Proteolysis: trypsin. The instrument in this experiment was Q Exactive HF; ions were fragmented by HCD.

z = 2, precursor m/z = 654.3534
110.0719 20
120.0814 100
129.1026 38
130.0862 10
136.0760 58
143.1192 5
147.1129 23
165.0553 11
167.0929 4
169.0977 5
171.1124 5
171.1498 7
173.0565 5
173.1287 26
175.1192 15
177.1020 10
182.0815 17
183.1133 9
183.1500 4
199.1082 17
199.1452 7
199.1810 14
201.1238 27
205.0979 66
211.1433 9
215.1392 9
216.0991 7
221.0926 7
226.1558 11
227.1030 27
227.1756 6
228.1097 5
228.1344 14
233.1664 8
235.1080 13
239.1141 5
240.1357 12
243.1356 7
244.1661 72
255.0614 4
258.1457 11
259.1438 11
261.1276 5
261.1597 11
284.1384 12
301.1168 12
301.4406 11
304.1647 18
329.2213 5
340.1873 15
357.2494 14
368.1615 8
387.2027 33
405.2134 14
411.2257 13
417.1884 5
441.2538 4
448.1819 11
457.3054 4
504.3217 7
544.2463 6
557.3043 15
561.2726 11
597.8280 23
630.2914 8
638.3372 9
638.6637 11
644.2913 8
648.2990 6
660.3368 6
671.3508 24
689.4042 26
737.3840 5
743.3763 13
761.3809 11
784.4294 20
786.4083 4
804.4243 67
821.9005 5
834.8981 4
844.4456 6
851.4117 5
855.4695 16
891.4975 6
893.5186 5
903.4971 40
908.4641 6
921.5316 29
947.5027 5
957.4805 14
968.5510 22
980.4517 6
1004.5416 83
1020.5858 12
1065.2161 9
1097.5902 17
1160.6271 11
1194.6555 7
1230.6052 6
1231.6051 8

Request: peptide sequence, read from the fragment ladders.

The precursor at m/z 654.3534 with charge 2+ has a neutral mass of 1306.692 Da.

y series, reading in from the C-terminus, initial value water plus a proton (19.018):
y1 147.1129: +128.0951 = K
y2 244.1661: +97.0532 = P
y3 357.2494: +113.0833 = L/I
y4 504.3217: +147.0723 = F
y6 689.4042: +185.0825 = maybe A + N, or G + Q; order not shown
y7 804.4243: +115.0201 = D
y8 903.4971: +99.0728 = V
y9 1004.5416: +101.0445 = T
y(n) 1160.6271: +156.0855 = maybe R, or G + V; order not shown
Intact peptide (MH+) less the final y ion: 147.07 = F

From the N-terminus, the b series, with one proton (1.007) as its origin:
b2 205.0979: +204.0906 = maybe F + G; order not shown
b3 304.1647: +99.0668 = V
b4 405.2134: +101.0487 = T

Across the two ladders, b 205.0979 to the complement of y 1160.6271: 57.02 = G

What the steps support is FGVTVD<185.0825>FLPK; they leave the rest open. Leu and Ile weigh the same, so both are written L.

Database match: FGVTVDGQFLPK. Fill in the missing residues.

- GQ: calculated 185.080, observed 185.0825
Whole peptide: calculated 1306.692 Da, measured 1306.692.

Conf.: 0.99
Matched peaks: y1 (147.1129), y2 (244.1661), y3 (357.2494), y4 (504.3217), y6 (689.4042), y7 (804.4243), y8 (903.4971), y9 (1004.5416), y11 (1160.6271), b2 (205.0979), b3 (304.1647), b4 (405.2134), y1-18 (129.1026), y1-17 (130.0862), y2-18 (226.1558), y7-18 (786.4083), b4-18 (387.2027), a2 (177.1020), int GVT-18 (240.1357), int GVT (258.1457), int DGQ (301.1168), int DGQF (448.1819), imm(F) (120.0814)
Another precursor seems to contribute: IPELAINPLGDR (2+, m/z 654.37): y1 (175.1192), b2 (211.1433), b3 (340.1873), y5 (557.3043), y6 (671.3508), y7 (784.4294), y8 (855.4695), y9 (968.5510), y10 (1097.5902), y11 (1194.6555)